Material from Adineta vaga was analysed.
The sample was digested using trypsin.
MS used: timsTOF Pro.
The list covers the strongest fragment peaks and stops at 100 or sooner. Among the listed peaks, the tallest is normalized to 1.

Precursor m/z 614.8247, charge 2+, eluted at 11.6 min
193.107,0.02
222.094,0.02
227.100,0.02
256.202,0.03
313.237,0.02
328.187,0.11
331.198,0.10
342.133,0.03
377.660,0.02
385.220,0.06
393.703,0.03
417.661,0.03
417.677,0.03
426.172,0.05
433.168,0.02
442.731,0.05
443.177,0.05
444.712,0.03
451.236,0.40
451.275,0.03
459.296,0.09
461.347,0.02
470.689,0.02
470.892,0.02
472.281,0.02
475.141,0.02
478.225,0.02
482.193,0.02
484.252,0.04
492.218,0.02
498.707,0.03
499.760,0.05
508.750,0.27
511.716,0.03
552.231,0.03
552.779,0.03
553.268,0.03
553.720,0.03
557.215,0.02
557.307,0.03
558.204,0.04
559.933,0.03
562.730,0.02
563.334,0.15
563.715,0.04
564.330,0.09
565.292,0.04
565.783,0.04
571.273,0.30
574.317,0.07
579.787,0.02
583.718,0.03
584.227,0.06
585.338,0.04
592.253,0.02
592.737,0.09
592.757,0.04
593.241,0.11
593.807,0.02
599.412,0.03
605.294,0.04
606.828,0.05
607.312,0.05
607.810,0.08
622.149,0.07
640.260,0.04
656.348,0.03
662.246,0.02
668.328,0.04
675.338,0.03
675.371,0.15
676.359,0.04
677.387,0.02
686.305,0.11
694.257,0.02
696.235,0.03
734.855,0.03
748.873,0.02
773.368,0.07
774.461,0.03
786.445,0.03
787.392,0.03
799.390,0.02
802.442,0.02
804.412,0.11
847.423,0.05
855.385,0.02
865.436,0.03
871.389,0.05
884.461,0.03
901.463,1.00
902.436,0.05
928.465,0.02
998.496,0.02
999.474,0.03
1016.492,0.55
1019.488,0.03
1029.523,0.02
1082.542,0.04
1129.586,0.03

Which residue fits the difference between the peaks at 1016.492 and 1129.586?
Gap: 113.094 | Match: leucine or isoleucine (L/I) | Residue mass: 113.084

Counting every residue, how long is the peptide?
11 residues long.

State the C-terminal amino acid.
Lysine, written K.

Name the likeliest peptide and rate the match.
VIDPETDKPSK (very high)

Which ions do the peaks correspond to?
y8 901.463
y9 1016.492
y8^2 451.236
int PETDK 571.273
y9^2 508.750
y6 675.371
y7 804.412
b3 328.187
y3 331.198
y4 459.296
y5 574.317
int DPET 443.177
y10^2 565.292
b10 1082.542
int PETDKP 668.328
y9-NH3 999.474
y7-NH3 787.392
y7-H2O^2 393.703
int DPE 342.133
y10 1129.586